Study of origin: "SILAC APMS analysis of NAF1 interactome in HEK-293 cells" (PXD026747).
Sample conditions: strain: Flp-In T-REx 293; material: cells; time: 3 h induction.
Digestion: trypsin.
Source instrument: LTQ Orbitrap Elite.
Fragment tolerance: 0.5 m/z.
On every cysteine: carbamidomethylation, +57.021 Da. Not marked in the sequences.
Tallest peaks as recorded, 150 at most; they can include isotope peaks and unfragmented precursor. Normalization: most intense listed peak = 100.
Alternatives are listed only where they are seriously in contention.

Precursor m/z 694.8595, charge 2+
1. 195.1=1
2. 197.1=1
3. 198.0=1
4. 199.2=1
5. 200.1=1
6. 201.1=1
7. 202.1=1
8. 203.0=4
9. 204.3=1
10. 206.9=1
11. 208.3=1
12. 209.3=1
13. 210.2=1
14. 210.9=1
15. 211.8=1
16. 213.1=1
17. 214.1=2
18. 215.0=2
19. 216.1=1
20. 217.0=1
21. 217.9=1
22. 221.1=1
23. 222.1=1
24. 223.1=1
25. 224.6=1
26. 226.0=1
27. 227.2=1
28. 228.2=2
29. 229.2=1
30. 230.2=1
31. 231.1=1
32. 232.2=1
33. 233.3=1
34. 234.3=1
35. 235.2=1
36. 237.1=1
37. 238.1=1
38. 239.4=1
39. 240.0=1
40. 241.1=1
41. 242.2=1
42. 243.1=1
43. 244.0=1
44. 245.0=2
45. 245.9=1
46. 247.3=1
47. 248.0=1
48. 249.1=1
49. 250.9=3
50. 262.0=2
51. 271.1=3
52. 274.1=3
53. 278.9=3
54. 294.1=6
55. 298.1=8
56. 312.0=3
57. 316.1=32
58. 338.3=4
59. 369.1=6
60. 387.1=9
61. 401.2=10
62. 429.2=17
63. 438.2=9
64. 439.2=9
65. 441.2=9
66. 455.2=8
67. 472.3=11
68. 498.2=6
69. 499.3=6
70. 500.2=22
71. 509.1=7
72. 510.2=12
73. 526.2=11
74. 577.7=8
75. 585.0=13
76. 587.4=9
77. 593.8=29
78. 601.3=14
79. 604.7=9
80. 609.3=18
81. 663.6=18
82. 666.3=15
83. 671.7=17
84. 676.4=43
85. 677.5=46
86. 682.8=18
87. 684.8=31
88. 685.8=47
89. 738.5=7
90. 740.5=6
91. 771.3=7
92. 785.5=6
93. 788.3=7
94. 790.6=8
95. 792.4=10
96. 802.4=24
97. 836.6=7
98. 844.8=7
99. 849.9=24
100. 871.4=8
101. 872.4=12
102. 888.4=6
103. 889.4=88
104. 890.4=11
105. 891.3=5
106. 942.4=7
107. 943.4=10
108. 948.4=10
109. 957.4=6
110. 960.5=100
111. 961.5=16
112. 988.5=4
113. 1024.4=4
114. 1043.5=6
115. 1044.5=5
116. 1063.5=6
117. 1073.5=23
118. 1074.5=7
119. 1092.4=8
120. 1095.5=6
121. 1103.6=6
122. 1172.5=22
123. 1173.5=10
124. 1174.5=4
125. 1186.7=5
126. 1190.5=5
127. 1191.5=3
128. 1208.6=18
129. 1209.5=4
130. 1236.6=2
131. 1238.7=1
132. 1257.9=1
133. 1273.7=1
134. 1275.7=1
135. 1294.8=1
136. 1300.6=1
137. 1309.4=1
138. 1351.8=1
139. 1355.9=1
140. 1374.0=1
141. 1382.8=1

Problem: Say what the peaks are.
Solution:
960.5  y8
889.4  y7
685.8  precursor-H2O++
316.1  b3
593.8  y10++
802.4  y6
1073.5  y9
500.2  b5
1208.6  b11
429.2  b4
961.5  y8 isotope
601.3  y4
872.4  y7-NH3
472.3  a5
890.4  y7 isotope
401.2  a4
948.4  b9
943.4  y8-NH3
587.4  b6
441.2  y3
871.4  y7-H2O
298.1  b3-H2O
1074.5  y9 isotope
771.3  b8-NH3
942.4  y8-H2O
788.3  b8
294.1  y2
1095.5  b10
1186.7  y10
1190.5  b11-H2O
1209.5  b11 isotope
203.0  b2

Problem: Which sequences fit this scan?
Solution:
#1 MALLASNSCFIR[+6.0201] | 99%

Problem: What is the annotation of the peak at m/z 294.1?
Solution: Identity of m/z 294.1: y2 - the last 2 residues (IR), charge 1+.

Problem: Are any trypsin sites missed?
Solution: No site was missed.

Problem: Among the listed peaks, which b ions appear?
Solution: b2, b3, b4, b5, b6, b8, b9, b10 and b11.